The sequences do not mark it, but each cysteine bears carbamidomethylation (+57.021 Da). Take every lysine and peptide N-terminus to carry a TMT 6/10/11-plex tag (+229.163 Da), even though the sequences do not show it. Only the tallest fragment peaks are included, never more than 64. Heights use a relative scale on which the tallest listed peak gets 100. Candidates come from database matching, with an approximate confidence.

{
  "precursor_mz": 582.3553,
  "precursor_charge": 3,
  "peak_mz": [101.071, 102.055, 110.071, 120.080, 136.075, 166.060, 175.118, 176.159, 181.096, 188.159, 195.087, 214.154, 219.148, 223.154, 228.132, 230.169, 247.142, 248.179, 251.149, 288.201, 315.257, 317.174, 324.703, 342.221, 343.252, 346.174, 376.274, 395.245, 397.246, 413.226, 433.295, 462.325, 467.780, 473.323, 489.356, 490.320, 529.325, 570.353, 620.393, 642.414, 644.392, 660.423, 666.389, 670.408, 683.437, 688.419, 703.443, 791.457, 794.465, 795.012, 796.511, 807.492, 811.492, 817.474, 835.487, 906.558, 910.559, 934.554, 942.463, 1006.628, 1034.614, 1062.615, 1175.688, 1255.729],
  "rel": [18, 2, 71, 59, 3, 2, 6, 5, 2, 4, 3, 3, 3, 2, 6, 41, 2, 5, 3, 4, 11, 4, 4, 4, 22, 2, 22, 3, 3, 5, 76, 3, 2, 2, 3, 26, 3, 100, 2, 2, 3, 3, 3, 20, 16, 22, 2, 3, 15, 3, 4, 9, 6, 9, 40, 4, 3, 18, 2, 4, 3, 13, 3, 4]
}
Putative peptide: IFPTFVQLHGK
Confidence: near certain
Alternative assignments: none
Chemical formula: C79[13C]8H135N17[15N]2O18; Calculated monoisotopic mass: 1744.0442 Da; Intensity explained: 88%; Cleavages seen: 9 of 10; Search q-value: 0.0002; Protein match: FACT complex subunit SSRP1 (NEMVEDRAFT_v1g110962, A7SAG6); Residues: 211-221; Order not shown by the fragments: P3-T4
Annotated peaks: 101.071 -> imm(Q); 110.071 -> imm(H); 120.080 -> imm(F); 195.087 -> HG internal; 219.148 -> FV-CO internal; 223.154 -> LH-CO internal; 228.132 -> VQ internal; 230.169 -> intact tag; 247.142 -> FV internal; 251.149 -> LH internal; 315.257 -> a1; 342.221 -> y4 2+; 343.252 -> b1; 346.174 -> FPT internal; 376.274 -> y1; 433.295 -> y2; 462.325 -> a2; 490.320 -> b2; 570.353 -> y3; 660.423 -> a4; 670.408 -> b4-H2O; 683.437 -> y4; 688.419 -> b4; 794.465 -> y5-NH3; 807.492 -> a5; 811.492 -> y5; 817.474 -> b5-H2O; 835.487 -> b5; 906.558 -> a6; 910.559 -> y6; 934.554 -> b6; 1034.614 -> a7; 1062.615 -> b7; 1175.688 -> b8; 1255.729 -> y9

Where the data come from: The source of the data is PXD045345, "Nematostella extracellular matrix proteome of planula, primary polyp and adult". Organism(s): Nematostella vectensis. Sample conditions: material: decellularized mesoglea (extracellular matrix). The digestion used trypsin. Data were collected on Q Exactive.